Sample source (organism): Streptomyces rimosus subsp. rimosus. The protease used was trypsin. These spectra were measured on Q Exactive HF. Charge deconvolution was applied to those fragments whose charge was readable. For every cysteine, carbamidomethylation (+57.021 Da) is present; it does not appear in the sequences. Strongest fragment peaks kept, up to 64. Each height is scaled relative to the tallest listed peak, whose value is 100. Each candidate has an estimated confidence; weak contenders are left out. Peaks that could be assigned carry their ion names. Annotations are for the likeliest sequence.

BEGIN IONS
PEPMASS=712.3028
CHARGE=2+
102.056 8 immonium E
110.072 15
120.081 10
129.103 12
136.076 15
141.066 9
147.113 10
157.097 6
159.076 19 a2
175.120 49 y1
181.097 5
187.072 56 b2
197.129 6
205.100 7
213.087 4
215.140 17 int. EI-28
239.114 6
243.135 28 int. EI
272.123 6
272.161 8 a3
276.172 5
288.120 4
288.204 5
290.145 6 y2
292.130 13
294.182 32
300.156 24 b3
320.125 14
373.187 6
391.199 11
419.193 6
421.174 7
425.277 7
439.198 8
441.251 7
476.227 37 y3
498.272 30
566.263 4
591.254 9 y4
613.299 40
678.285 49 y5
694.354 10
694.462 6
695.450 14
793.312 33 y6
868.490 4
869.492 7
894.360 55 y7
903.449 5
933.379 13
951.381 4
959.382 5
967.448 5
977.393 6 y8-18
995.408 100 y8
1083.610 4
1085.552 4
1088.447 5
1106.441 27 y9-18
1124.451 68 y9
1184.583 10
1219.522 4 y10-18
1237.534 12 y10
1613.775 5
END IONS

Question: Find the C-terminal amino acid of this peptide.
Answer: R, that is, arginine.

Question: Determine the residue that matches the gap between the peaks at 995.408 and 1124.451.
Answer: The spacing of 129.043 matches glutamate (E), whose residue mass is 129.043.

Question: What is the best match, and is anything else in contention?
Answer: GEIETTDSDWDR
Chance of being right: 99%

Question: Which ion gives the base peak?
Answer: At m/z 995.408: y8, corresponding to the last 8 residues (TTDSDWDR), charge 1+.

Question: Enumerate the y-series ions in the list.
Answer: y1, y2, y3, y4, y5, y6, y7, y8, y9 and y10.

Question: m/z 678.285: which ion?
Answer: m/z: 678.285 | Ion: y5 | Description: the last 5 residues (SDWDR), charge 1+